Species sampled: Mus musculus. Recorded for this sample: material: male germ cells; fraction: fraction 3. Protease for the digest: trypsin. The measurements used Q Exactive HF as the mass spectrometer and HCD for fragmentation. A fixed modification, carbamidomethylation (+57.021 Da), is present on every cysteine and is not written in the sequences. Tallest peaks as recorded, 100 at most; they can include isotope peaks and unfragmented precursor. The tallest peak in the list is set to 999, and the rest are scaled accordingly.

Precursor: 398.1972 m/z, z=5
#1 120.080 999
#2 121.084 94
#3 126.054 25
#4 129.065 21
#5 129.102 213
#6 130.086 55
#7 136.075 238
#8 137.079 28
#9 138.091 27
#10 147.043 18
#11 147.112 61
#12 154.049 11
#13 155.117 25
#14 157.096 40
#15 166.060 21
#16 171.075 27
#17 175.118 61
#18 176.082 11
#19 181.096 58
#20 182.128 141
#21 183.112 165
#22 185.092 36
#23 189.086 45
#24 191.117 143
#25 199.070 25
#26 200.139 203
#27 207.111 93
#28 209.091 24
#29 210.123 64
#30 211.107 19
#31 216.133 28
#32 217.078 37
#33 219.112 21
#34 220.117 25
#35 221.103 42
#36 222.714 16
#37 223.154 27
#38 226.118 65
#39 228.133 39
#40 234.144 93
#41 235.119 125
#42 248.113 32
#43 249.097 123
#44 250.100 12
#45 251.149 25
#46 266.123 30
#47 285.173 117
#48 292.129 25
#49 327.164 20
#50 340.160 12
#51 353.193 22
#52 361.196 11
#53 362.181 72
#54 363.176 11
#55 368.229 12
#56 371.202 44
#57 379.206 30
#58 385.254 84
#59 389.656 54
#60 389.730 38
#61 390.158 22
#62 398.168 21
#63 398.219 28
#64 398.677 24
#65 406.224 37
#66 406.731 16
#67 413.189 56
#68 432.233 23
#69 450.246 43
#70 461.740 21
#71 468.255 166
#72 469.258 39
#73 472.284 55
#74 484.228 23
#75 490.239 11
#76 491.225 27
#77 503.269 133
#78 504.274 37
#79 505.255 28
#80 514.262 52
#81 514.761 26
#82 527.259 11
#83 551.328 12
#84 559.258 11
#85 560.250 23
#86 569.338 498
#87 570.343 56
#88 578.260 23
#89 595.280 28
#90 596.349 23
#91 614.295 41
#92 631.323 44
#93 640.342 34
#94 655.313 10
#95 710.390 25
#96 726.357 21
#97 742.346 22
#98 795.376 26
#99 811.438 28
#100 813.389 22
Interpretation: AFQHIESFSETNKPHSK
Certainty: confident
Share of listed intensity explained: 41% | Backbone bonds with an ion: 12 of 16
Peak identities:
| m/z | ion |
|---|---|
| 120.080 | imm. F |
| 121.084 | imm. F iso1 |
| 129.102 | y1-H2O |
| 130.086 | y1-NH3 |
| 147.112 | y1 |
| 191.117 | a2 |
| 216.133 | y2-H2O |
| 219.112 | b2 |
| 226.118 | y4-NH3++ |
| 234.144 | y2 |
| 353.193 | y3-H2O |
| 371.202 | y3 |
| 379.206 | internal QHI |
| 406.224 | y7++ |
| 413.189 | internal FQH |
| 450.246 | y4-H2O |
| 461.740 | y8-H2O++ |
| 468.255 | y4 |
| 469.258 | y4 iso1 |
| 484.228 | b4 |
| 505.255 | y9-H2O++ |
| 514.262 | y9++ |
| 514.761 | y9++ iso1 |
| 596.349 | y5 |
| 614.295 | b16+++ |
| 710.390 | y6 |
| 726.357 | b6 |
| 795.376 | b7-H2O |
| 811.438 | y7 |
| 813.389 | b7 |